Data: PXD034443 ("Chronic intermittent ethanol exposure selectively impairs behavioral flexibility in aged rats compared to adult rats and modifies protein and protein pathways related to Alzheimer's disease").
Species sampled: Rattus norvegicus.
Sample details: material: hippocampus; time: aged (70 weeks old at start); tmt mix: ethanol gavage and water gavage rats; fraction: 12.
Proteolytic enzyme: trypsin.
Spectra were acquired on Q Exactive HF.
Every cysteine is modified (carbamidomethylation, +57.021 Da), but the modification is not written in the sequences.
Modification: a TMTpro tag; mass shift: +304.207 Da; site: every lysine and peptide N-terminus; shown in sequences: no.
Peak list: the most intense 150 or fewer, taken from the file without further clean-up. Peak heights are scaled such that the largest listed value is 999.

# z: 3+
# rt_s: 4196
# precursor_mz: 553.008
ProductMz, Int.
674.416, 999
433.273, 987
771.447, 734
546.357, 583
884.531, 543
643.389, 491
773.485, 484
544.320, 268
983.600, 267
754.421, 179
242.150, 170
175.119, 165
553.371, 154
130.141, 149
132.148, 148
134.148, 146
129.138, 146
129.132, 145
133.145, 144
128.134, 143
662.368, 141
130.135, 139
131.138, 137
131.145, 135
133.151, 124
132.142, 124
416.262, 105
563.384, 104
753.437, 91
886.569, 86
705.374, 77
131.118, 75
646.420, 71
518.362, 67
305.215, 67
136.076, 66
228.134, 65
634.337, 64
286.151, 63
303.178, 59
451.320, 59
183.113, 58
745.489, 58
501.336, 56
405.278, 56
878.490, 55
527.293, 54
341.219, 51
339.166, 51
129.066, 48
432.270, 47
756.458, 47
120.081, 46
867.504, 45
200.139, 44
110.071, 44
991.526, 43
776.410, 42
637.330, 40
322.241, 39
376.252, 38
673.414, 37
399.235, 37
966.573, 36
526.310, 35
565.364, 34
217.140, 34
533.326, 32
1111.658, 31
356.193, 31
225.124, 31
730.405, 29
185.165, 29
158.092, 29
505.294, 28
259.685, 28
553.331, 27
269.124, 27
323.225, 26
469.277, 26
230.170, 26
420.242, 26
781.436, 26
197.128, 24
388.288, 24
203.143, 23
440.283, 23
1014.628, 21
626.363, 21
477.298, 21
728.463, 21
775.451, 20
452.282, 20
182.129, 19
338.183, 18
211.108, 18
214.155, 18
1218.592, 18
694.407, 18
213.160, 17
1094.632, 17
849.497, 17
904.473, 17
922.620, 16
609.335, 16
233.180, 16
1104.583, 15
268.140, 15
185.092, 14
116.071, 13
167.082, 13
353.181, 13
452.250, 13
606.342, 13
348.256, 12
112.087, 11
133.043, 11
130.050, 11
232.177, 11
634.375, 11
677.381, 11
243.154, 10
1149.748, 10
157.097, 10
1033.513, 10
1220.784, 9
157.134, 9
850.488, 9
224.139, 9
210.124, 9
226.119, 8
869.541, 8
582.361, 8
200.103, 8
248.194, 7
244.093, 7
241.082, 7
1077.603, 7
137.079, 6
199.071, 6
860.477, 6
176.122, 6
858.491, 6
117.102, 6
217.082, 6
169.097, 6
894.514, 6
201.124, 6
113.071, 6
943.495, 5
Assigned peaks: 175.119 y1, 303.178 y2, 416.262 y3, 544.320 y4, 643.389 y5, 771.447 y6, 884.531 y7, 983.600 y8, 1111.658 y9, 433.273 b1, 546.357 b2, 674.416 b3, 773.485 b4, 886.569 b5, 1014.628 b6, 158.092 y1-NH3, 286.151 y2-NH3, 399.235 y3-NH3, 526.310 y4-H2O, 527.293 y4-NH3, 626.363 y5-NH3, 754.421 y6-NH3, 867.504 y7-NH3, 966.573 y8-NH3, 1094.632 y9-NH3, 756.458 b4-NH3, 869.541 b5-NH3, 405.278 a1, 518.362 a2, 646.420 a3, 745.489 a4, 185.165 VL-CO internal, 200.139 QV-CO internal, 213.160 VL internal, 214.155 IQ-CO internal, 228.134 QV internal, 242.150 IQ internal, 341.219 IQV internal, 356.193 QVQ internal, 469.277 QVLQ internal, 112.087 R-NH3 immonium, 305.215 cleaved tag, 128.134 reporter, 129.132 reporter, 129.138 reporter, 130.135 reporter, 130.141 reporter, 131.138 reporter, 131.145 reporter, 132.142 reporter, 132.148 reporter, 133.145 reporter, 133.151 reporter, 134.148 reporter, 176.122 y1+i, 243.154 IQ internal+i
Call: QIQVLQVQLQR
Assignment confidence: 99%
Mods: only the fixed ones
Chemical formula: C67[13C]7H130N20[15N]2O20
Calculated mass: 1656.0007 Da
Share of listed intensity explained: 78%
Bond coverage: 10 of 10
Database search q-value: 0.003
Source protein: Sarcolemmal membrane-associated protein (Slmap, A0A8I5ZPF2)